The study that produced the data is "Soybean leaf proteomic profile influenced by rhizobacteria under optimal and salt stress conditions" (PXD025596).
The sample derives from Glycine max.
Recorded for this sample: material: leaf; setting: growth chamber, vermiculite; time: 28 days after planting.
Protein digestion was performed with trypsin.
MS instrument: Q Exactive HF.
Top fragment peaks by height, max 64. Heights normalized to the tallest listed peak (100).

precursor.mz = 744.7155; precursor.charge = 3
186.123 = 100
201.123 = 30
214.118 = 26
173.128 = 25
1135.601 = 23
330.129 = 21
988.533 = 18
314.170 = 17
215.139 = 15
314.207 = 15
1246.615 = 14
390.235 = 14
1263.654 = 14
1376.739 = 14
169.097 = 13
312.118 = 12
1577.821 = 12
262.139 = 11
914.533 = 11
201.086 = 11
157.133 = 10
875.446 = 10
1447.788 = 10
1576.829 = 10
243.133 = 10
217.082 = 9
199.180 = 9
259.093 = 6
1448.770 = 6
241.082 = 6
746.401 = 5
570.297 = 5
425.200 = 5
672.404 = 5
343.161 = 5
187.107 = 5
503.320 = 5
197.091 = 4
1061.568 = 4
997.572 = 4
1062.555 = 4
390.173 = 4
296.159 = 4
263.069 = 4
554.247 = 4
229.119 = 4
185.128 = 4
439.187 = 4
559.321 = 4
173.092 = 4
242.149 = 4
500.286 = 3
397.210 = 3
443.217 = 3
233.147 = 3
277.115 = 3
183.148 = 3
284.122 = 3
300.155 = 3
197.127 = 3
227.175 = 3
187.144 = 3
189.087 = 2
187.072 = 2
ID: NVEEAIEALQFLENEIKDK
Match probability: 99%
Chemical formula: C98H158N24O35 | Theoretical neutral mass: 2231.1321 Da | Mass error: -3.3 ppm | Share of listed intensity explained: 73% | Bonds covered: 13 of 18 | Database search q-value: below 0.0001 | Residues the ladder does not order: N1-V2, E4-I6, N14-E15, D18-K19
Peak assignments:
  157.133 internal AI-CO
  173.092 internal EA-CO
  185.128 internal AI
  186.123 a2+
  187.107 y3-NH3++
  197.091 b2-NH3+
  201.086 internal EA
  201.123 internal VE-CO
  214.118 b2+
  215.139 internal IE-CO
  229.119 internal VE
  241.082 internal EE-H2O
  242.149 internal LQ
  243.133 internal IE
  259.093 internal EE
  262.139 y2+
  296.159 internal EAI-H2O
  312.118 internal EEA-H2O
  314.170 internal EAI
  330.129 internal EEA
  343.161 b3+
  390.235 y3+
  503.320 y4+
  746.401 y6+
  875.446 y7+
  988.533 y8+
  1135.601 y9+
  1246.615 y10-NH3+
  1263.654 y10+
  1376.739 y11+
  1447.788 y12+
  1576.829 y13+
  1577.821 y13+ iso1